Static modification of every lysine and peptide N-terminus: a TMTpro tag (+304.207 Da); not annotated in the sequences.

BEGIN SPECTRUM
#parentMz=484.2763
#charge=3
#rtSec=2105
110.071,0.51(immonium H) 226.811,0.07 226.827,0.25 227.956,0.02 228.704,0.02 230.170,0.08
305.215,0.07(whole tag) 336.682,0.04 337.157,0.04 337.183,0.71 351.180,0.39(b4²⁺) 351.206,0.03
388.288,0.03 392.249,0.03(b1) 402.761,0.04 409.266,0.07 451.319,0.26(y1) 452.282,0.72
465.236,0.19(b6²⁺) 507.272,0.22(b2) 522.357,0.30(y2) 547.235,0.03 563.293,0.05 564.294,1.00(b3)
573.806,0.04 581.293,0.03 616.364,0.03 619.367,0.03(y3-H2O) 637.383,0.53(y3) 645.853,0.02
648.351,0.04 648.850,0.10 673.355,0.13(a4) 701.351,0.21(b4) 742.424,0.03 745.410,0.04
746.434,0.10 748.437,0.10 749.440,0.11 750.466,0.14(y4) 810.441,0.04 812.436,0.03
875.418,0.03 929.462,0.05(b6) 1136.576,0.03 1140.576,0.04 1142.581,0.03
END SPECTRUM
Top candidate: SDGHIDAK 99%
Formula: C50[13C]14H105N13[15N]4O20
Theoretical neutral mass: 1449.8073 Da
Precursor mass error: -0.1 ppm
Explained intensity: 57%
Bond coverage: 7 of 7
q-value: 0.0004
Observed mass: 1449.807 Da

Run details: Protease: trypsin. What were the spectra measured on? Orbitrap Fusion Lumos.